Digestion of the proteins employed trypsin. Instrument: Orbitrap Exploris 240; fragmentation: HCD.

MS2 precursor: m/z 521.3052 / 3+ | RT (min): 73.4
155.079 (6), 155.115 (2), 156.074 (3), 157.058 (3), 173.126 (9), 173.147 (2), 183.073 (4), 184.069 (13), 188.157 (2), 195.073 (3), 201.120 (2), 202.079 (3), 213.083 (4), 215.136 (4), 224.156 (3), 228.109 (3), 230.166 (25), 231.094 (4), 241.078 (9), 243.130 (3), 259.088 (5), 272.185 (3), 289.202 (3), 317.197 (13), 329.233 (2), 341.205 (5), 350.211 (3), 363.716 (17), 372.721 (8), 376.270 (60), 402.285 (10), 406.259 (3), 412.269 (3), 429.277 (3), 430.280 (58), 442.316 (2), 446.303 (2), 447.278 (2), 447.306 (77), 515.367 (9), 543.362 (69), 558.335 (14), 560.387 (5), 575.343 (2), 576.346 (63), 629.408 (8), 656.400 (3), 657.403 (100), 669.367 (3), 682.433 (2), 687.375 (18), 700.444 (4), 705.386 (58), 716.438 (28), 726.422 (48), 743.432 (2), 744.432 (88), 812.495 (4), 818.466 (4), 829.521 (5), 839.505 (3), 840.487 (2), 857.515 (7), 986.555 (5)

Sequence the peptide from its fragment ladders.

A neutral mass of 1560.894 Da follows from the precursor at m/z 521.3052 with charge 3+.

y ladder, read from the C-terminal end, beginning with water plus a proton (19.018):
y1 376.270: +357.252 = K(+229.16)
y2 447.306: +71.036 = A
y3 576.346: +129.040 = E
y4 705.386: +129.040 = E
y5 818.466: +113.080 = L/I
Interval from the last y ion to the full peptide (MH+): 743.44 = unidentified residues

We read the b series from the N-terminus, starting from a proton (1.007):
b1 317.197: +316.190 = S with the terminal +229.16
b2 430.280: +113.083 = L/I
b3 543.362: +113.082 = L/I
b4 657.403: +114.041 = N
b5 744.432: +87.029 = S
b6 857.515: +113.083 = L/I
b7 986.555: +129.040 = E
How far from the last b ion to MH+ minus water? 557.34 = unidentified residues

This spectrum was matched to [+229.1629]-SLLNSLEEAK[+229.1629], which has a computed mass of 1560.913 Da. The masses do not tell L from I, so that choice is not read from the ladders.

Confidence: very high, 99%
Assignments: {"SL-CO internal": 173.126, "NS-H2O internal": 184.069, "SL internal": 201.120, "NS internal": 202.079, "LE-CO internal": 215.136, "y2++": 224.156, "whole tag": 230.166, "EE-CO internal": 231.094, "EE-H2O internal": 241.078, "LE internal": 243.130, "EE internal": 259.088, "a1+": 289.202, "b1+": 317.197, "y1+": 376.270, "a2+": 402.285, "b2-H2O+": 412.269, "b2+": 430.280, "y2+": 447.306, "a3+": 515.367, "b3+": 543.362, "y3-H2O+": 558.335, "y3+": 576.346, "a4+": 629.408, "b4+": 657.403, "y4-H2O+": 687.375, "y4+": 705.386, "a5+": 716.438, "b5-H2O+": 726.422, "b5+": 744.432, "y5+": 818.466, "a6+": 829.521, "b6-H2O+": 839.505, "b6-NH3+": 840.487, "b6+": 857.515, "b7+": 986.555}